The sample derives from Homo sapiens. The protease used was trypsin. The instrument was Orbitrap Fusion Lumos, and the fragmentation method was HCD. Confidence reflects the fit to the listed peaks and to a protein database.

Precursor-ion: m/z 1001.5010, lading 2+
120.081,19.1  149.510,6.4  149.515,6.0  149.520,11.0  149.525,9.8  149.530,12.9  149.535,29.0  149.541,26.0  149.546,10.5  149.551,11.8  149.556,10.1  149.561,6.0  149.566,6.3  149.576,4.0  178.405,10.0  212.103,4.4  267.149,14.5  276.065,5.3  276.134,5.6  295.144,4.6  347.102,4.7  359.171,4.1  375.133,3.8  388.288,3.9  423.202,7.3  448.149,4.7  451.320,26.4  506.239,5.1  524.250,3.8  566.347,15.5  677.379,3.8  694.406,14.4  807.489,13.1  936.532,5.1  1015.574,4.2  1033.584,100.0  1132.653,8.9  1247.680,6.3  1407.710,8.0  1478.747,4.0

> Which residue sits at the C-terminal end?
K, lysine.

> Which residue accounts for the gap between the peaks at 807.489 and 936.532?
Observed difference: 129.043. Matching residue: glutamate (E). Residue mass: 129.043.

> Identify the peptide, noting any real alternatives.
FFQTAC[Carbamidomethyl]DVPELQDK[TMTpro]
Reliability: 99%
Runners-up: none in contention

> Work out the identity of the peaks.
  120.081 imm(F)
  267.149 a2
  276.065 internal C[Carbamidomethyl]D
  276.134 internal FQ
  295.144 b2
  347.102 internal AC[Carbamidomethyl]D
  375.133 internal C[Carbamidomethyl]DV
  423.202 b3
  448.149 internal TAC[Carbamidomethyl]D
  451.320 y1
  506.239 b4-H2O
  524.250 b4
  566.347 y2
  677.379 y3-NH3
  694.406 y3
  807.489 y4
  936.532 y5
  1015.574 y6-H2O
  1033.584 y6
  1132.653 y7
  1247.680 y8
  1407.710 y9
  1478.747 y10

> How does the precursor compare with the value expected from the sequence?
The expected m/z is 1001.4992, making the error +1.8 ppm.

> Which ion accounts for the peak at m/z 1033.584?
What appears at m/z 1033.584 is y6, namely the last 6 residues (PELQDK), charge 1+.

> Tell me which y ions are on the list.
y1, y2, y3, y4, y5, y6, y7, y8, y9 and y10.

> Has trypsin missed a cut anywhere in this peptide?
No missed sites.